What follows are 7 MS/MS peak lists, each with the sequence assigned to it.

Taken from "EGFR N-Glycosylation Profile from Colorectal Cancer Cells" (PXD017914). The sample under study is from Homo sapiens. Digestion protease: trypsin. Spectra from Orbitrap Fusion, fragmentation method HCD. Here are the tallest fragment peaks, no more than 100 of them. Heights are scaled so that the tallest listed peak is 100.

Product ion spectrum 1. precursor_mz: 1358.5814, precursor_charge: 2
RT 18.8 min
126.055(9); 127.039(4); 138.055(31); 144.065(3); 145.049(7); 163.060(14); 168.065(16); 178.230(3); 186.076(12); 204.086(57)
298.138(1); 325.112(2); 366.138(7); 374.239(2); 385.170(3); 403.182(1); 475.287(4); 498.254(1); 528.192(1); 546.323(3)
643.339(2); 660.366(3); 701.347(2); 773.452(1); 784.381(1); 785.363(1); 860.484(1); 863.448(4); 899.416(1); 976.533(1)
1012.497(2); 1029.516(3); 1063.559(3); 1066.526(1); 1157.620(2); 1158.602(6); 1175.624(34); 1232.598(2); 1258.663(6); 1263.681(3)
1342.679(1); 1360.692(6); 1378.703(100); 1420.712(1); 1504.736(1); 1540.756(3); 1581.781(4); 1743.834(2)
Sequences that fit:
- DSLSIN(+1540.53)ATNIK 90%
Error: +0.1 ppm
Backbone bonds with an ion: 7 of 10
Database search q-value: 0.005
From protein: Epidermal growth factor receptor (EGFR, P00533)
Assignments:
- y3, 374.24
- y4, 475.29
- y5, 546.32
- y6, 660.37
- y7, 773.45
- y8, 860.48
- b4, 403.18
- b7, 701.35
- b10, 1029.52
- y6-NH3, 643.34
- b3-H2O, 298.14
- b4-H2O, 385.17
- b5-H2O, 498.25
- b8-H2O, 784.38
- b8-NH3, 785.36
- b9-NH3, 899.42
- b10-NH3, 1012.50
- ox HexNAc fragment, 138.06
- ox HexNAc fragment, 144.07
- ox HexNAc-2H2O, 168.07
- ox HexNAc-H2O, 186.08
- ox HexNAc, 204.09
- ox HexHexNAc, 366.14
- ox Hex2HexNAc, 528.19
- Y0, 1175.62
- Y1, 1378.70
- Y2, 1581.78
- Y3, 1743.83

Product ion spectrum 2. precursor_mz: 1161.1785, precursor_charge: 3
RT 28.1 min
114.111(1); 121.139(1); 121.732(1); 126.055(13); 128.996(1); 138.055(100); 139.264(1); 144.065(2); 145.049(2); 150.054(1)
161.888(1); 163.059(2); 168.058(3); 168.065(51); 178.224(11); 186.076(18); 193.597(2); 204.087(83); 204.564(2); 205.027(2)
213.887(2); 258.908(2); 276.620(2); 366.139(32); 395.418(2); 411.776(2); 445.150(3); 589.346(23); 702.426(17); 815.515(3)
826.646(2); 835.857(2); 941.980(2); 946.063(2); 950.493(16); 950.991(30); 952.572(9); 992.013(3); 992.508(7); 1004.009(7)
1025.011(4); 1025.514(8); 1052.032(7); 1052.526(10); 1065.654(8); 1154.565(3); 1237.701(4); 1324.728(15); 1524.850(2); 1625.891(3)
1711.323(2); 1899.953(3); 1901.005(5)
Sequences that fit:
- N(+1581.56)C(+57.02)TSISGDLHILPVAFR 90%
Error: -2.5 ppm
Backbone bonds with an ion: 9 of 16
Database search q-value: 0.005
From protein: Epidermal growth factor receptor (EGFR, P00533)
Assignments:
- y5, 589.35
- y6, 702.43
- y7, 815.52
- y8, 952.57
- y9, 1065.65
- y11, 1237.70
- y12, 1324.73
- y14, 1524.85
- y15, 1625.89
- b4-H2O, 445.15
- ox HexNAc fragment, 138.06
- ox HexNAc fragment, 144.07
- ox HexNAc-2H2O, 168.07
- ox HexNAc-H2O, 186.08
- ox HexNAc, 204.09
- ox HexHexNAc, 366.14
- Y0^2, 950.49
- Y1^2, 1052.03
- Y0, 1899.95
- Y0^2 iso1, 950.99
- Y1^2 iso1, 1052.53

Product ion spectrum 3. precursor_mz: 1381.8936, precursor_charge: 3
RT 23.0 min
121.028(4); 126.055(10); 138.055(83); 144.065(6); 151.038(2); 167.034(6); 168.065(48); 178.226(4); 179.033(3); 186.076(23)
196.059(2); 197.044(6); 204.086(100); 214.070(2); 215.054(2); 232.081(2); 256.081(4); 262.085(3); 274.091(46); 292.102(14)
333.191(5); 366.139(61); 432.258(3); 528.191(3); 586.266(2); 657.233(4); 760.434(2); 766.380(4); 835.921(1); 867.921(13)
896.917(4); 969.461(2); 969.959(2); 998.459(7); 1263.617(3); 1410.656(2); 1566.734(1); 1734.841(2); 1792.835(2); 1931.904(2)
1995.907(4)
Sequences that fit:
- TC(+57.02)PAGVM(+15.99)GENNTLVWK with an N-glycan of about 2351 Da, composition not settled 90%
Assignments:
- y2, 333.19
- y3, 432.26
- y6, 760.43
- y14^2, 766.38
- b2, 262.09
- b6, 586.27
- ox HexNAc fragment, 138.06
- ox HexNAc fragment, 144.07
- ox HexNAc-2H2O, 168.07
- ox HexNAc-H2O, 186.08
- ox HexNAc, 204.09
- ox HexHexNAc, 366.14
- ox Hex2HexNAc, 528.19
- Y0^2, 896.92
- Y1^2, 998.46
- Y0, 1792.84
- Y1, 1995.91

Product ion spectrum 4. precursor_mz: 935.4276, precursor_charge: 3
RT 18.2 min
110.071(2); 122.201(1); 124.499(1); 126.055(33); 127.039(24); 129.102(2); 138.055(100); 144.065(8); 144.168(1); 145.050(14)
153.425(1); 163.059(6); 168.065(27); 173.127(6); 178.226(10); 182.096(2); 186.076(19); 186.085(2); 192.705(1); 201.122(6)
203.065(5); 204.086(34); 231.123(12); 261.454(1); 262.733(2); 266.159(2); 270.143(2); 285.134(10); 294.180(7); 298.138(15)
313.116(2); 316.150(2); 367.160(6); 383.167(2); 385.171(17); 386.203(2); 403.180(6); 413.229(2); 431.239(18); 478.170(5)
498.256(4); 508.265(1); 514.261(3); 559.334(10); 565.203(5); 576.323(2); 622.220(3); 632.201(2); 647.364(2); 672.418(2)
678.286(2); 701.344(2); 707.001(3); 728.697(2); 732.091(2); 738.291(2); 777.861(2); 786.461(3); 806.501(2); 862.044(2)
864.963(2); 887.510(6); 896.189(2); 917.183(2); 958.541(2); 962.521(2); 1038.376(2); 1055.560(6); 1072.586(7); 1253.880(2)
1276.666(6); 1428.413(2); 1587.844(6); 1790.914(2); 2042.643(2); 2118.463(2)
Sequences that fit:
- DSLSIN(+1216.42)ATNIKHFK 90%
Error: -1.3 ppm
Backbone bonds with an ion: 11 of 13
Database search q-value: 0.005
From protein: Epidermal growth factor receptor (EGFR, P00533)
Assignments:
- y2, 294.18
- y3, 431.24
- y4, 559.33
- y5, 672.42
- y6, 786.46
- y7, 887.51
- y8, 958.54
- y9, 1072.59
- b2, 203.07
- b3, 316.15
- b4, 403.18
- b7, 701.34
- y1-H2O, 129.10
- y3-H2O, 413.23
- y9-NH3, 1055.56
- b3-H2O, 298.14
- b4-H2O, 385.17
- b5-H2O, 498.26
- b12-H2O, 1276.67
- ox HexNAc fragment, 138.06
- ox HexNAc fragment, 144.07
- ox HexNAc-2H2O, 168.07
- ox HexNAc-H2O, 186.08
- ox HexNAc, 204.09
- Y0, 1587.84
- Y1, 1790.91
- int(SL-CO), 173.13
- int(NA), 186.09
- int(SL), 201.12
- int(KH), 266.16
- int(HF), 285.13
- int(SINA), 386.20
- imm H, 110.07

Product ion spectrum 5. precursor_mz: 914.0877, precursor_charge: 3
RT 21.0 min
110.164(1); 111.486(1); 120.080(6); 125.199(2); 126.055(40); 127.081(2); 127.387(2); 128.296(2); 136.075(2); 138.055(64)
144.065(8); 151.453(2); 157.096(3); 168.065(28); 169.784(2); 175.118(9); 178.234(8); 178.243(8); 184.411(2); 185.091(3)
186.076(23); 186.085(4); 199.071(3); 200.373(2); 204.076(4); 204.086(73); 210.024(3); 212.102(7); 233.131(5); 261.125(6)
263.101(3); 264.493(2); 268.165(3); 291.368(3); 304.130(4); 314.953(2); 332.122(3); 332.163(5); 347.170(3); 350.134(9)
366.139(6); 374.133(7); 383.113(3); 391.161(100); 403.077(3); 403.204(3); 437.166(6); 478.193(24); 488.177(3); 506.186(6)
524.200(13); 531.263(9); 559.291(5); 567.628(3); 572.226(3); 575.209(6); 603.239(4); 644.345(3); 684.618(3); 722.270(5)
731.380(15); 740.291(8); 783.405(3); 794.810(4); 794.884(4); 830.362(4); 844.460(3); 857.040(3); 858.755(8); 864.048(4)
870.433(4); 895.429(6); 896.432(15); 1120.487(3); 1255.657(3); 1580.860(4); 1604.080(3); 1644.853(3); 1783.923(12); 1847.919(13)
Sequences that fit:
- M(+15.99)LANLQN(+1095.40)ISLQNNR 90%
Error: +1.2 ppm
Backbone bonds with an ion: 9 of 13
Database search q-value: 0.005
From protein: Leucine-rich repeat-containing protein 15 (LRRC15, Q8TF66)
Assignments:
- y1, 175.12
- y3, 403.20
- y4, 531.26
- y5, 644.35
- y6, 731.38
- y7, 844.46
- b2, 261.13
- b3, 332.16
- b5, 559.29
- b3-CH4SO, 268.17
- a2, 233.13
- ox HexNAc fragment, 138.06
- ox HexNAc fragment, 144.07
- ox HexNAc-2H2O, 168.07
- ox HexNAc-H2O, 186.08
- ox HexNAc, 204.09
- ox HexHexNAc, 366.14
- Y0, 1644.85
- Y1, 1847.92

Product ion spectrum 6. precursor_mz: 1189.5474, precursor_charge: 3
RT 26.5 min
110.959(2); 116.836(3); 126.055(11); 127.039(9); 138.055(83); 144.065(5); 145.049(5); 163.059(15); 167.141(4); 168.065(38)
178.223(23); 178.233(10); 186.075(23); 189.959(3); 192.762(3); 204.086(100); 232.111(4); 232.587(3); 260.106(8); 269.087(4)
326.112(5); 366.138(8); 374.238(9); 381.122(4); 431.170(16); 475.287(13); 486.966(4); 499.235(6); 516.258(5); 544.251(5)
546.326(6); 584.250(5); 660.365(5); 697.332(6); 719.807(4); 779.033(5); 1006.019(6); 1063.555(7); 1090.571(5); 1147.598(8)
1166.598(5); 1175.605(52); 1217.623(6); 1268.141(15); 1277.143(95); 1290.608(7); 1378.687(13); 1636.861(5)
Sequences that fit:
- VC(+57.02)NGIGIGEFKDSLSIN(+1216.42)ATNIK 90%
Error: -0.7 ppm
Backbone bonds with an ion: 10 of 21
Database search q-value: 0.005
From protein: Epidermal growth factor receptor (EGFR, P00533)
Assignments:
- y3, 374.24
- y4, 475.29
- y5, 546.33
- y6, 660.37
- y15, 1636.86
- b2, 260.11
- b4, 431.17
- b5, 544.25
- b11, 1175.61
- b12, 1290.61
- b6-NH3, 584.25
- b7-NH3, 697.33
- a2, 232.11
- a5, 516.26
- a11, 1147.60
- ox HexNAc fragment, 138.06
- ox HexNAc fragment, 144.07
- ox HexNAc-2H2O, 168.07
- ox HexNAc-H2O, 186.08
- ox HexNAc, 204.09
- ox HexHexNAc, 366.14
- Y1^2, 1277.14
- Y2^2, 1378.69

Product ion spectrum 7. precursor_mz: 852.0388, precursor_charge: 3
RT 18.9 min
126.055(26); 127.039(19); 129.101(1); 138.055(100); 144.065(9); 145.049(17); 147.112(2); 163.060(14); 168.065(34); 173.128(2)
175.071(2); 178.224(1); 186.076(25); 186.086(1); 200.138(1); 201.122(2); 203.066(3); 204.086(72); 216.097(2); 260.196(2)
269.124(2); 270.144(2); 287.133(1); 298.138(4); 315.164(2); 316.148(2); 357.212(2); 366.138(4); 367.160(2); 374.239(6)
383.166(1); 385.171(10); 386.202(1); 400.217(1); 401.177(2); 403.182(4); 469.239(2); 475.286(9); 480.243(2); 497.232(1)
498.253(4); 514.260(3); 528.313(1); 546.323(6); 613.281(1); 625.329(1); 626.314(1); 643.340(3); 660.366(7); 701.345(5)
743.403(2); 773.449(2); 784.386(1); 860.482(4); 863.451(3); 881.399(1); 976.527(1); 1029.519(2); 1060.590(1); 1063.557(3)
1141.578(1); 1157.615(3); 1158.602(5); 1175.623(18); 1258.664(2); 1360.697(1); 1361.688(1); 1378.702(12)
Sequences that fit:
- DSLSIN(+1378.48)ATNIK 90%
Error: -0.2 ppm
Backbone bonds with an ion: 10 of 10
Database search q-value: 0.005
From protein: Epidermal growth factor receptor (EGFR, P00533)
Assignments:
- y1, 147.11
- y2, 260.20
- y3, 374.24
- y4, 475.29
- y5, 546.32
- y6, 660.37
- y7, 773.45
- y8, 860.48
- y10, 1060.59
- b2, 203.07
- b3, 316.15
- b4, 403.18
- b7, 701.35
- b10, 1029.52
- y1-H2O, 129.10
- y3-NH3, 357.21
- y5-H2O, 528.31
- y6-NH3, 643.34
- b3-H2O, 298.14
- b4-H2O, 385.17
- b5-H2O, 498.25
- b6-NH3, 613.28
- b8-H2O, 784.39
- a2, 175.07
- ox HexNAc fragment, 138.06
- ox HexNAc fragment, 144.07
- ox HexNAc-2H2O, 168.07
- ox HexNAc-H2O, 186.08
- ox HexNAc, 204.09
- ox HexHexNAc, 366.14
- Y0, 1175.62
- Y1, 1378.70
- int(SL-CO), 173.13
- int(NA), 186.09
- int(SL), 201.12
- int(TN), 216.10
- int(NAT-H2O), 269.12
- int(NAT), 287.13
- int(SIN), 315.16
- int(SINA), 386.20
- int(INAT), 400.22
- int(NATN), 401.18